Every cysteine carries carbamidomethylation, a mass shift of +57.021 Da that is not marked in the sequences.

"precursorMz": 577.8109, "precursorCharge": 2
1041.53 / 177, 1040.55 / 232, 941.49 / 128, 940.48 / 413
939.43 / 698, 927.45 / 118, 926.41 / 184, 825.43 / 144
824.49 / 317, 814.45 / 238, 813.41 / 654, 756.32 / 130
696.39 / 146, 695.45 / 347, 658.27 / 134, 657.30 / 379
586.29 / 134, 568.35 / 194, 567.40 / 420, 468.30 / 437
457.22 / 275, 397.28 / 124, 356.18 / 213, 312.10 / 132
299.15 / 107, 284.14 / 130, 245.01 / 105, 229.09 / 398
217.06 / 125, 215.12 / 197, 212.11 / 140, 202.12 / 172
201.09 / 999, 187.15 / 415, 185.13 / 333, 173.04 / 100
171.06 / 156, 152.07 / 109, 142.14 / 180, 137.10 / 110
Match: DIIGVAETGSGK(+8.01) (99%)
Mods: a heavy SILAC label on K12
Calculated mass: 1153.6070 Da
Share of listed intensity explained: 42%
Bond coverage: 9 of 11
Source protein: Probable ATP-dependent RNA helicase DDX23 (DDX23, Q9BUQ8)
Residues: 430-441
Neutral mass: 1153.607 Da
Residues the ladder does not order: D1-I2, G11-K12
Ions assigned: 137.10 -> y1-H2O; 201.09 -> a2; 212.11 -> y2; 229.09 -> b2; 299.15 -> y3; 356.18 -> y4; 457.22 -> y5; 586.29 -> y6; 657.30 -> y7; 658.27 -> y7 isotope; 756.32 -> y8; 813.41 -> y9; 814.45 -> y9 isotope; 926.41 -> y10; 927.45 -> y10 isotope

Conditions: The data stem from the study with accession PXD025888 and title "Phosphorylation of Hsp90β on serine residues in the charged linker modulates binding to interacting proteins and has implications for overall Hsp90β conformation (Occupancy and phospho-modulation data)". This sample is of Homo sapiens origin. For these measurements the instrument was Orbitrap Fusion. Fragment tolerance: 0.5 m/z.